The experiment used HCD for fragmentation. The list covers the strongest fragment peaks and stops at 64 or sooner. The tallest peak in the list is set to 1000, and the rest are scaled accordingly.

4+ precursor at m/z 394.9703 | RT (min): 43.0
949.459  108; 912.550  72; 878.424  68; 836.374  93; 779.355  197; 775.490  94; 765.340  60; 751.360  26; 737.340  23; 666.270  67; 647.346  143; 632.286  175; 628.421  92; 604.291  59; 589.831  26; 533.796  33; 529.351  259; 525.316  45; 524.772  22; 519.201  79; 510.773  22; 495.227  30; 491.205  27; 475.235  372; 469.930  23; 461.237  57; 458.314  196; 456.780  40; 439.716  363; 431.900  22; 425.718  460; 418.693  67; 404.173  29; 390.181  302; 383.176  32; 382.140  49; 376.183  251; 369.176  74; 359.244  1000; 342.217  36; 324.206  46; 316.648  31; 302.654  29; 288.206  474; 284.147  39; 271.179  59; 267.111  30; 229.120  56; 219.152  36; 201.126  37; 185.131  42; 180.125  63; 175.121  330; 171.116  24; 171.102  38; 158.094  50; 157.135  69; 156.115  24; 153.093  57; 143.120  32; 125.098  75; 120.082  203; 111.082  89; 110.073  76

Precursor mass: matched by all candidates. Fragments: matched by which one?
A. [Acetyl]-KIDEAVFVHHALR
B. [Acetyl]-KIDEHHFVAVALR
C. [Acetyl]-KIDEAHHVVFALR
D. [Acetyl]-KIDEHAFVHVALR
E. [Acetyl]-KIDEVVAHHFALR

Selected: B, [Acetyl]-KIDEHHFVAVALR.

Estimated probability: 0.90
Fragment matches: 110.073 -> immonium H; 120.082 -> immonium F; 143.120 -> a(1); 157.135 -> internal AL-CO; 158.094 -> y(1)-NH3; 171.116 -> b(1); 175.121 -> y(1); 180.125 -> y(3)²⁺; 185.131 -> internal AL; 201.126 -> internal ID-CO; 229.120 -> internal ID; 267.111 -> internal EH; 271.179 -> y(2)-NH3; 288.206 -> y(2); 342.217 -> y(3)-NH3; 359.244 -> y(3); 382.140 -> internal DEH; 404.173 -> internal EHH; 431.900 -> y(11)³⁺; 456.780 -> y(8)²⁺; 458.314 -> y(4); 475.235 -> b(7)²⁺; 495.227 -> internal IDEH; 519.201 -> internal DEHH; 524.772 -> b(8)²⁺; 529.351 -> y(5); 589.831 -> y(10)²⁺; 628.421 -> y(6); 647.346 -> y(11)²⁺; 775.490 -> y(7); 912.550 -> y(8); 949.459 -> b(7)